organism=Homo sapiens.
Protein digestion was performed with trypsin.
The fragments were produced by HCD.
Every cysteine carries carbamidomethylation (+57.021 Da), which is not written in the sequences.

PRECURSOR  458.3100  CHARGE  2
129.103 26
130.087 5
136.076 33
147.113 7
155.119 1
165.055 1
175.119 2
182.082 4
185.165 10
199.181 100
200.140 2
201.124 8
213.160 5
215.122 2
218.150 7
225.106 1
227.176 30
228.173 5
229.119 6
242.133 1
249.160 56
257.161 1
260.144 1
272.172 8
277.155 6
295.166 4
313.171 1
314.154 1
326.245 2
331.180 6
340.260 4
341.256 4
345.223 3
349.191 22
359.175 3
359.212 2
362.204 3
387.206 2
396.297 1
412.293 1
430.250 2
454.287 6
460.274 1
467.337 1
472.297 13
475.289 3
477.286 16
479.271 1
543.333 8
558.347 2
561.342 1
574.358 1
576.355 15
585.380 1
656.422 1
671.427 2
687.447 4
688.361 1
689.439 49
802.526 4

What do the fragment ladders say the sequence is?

A precursor at m/z 458.3100 with charge 2+ means a neutral mass of 914.605 Da.

y ladder as read from the C-terminus, with water plus a proton (19.018) as the base:
y1 147.113: +128.095 = K
y2 218.150: +71.037 = A
y3 349.191: +131.041 = M
y4 477.286: +128.095 = K
y5 576.355: +99.069 = V
y6 689.439: +113.084 = L/I
y7 802.526: +113.087 = L/I
From the final y ion to the whole peptide (MH+): 113.09 = L/I

b ions, from the N-terminus, starting at a proton (1.007):
b2 227.176: +226.169 = possibly L/I + L/I
b3 340.260: +113.084 = L/I

The matched sequence, LILVKMAK, has a theoretical mass of 914.599 Da. The masses do not tell L from I, so that choice is not read from the ladders.

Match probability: 90%
Assignments: a2 199.181, y6 689.439, b2 227.176, y1-H2O 129.103, y3 349.191, y4 477.286, y5 576.355, internal-LVKM 472.297, internal-LV-CO 185.165, y2-NH3 201.124, y2 218.150, y1 147.113, y3-H2O 331.180, internal-LV 213.160, y1-NH3 130.087, internal-VK 228.173, internal-LVK 341.256, y7 802.526, b3 340.260, y6²⁺ 345.223, internal-VKMA 430.250, y2-H2O 200.140, internal-VKM 359.212, internal-ILV 326.245, internal-KM 260.144